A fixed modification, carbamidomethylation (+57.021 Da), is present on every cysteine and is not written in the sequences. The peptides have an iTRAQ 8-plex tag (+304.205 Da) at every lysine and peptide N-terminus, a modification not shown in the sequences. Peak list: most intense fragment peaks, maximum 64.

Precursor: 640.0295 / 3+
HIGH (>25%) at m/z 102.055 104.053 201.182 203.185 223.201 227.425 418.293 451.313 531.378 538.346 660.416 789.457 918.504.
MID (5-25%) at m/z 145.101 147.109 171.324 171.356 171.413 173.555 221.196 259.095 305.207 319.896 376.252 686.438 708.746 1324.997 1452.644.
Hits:
- LLEEEIMAFSK	secure, 99%
Precursor error: -4.0 ppm
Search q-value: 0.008
From protein: Septin (SEPTIN10, A0A452G3P4)
Protein positions: 417-427
Measured neutral mass: 1917.067 Da
Order not fixed by the main ion series: I6-F9
Ion assignments: 451.313 y_1 | 538.346 y_2 | 418.293 b_1 | 531.378 b_2 | 660.416 b_3 | 789.457 b_4 | 918.504 b_5 | 102.055 imm(E) | 104.053 imm(M)

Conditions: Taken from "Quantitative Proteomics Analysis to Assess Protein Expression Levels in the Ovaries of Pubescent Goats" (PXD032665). Sample: Capra hircus. Sample conditions: strain: Anhui white goat; material: ovary; itraq mix: prepubertal and pubertal ovaries. Proteins were subjected to digestion with trypsin. For these measurements the instrument was Q Exactive HF.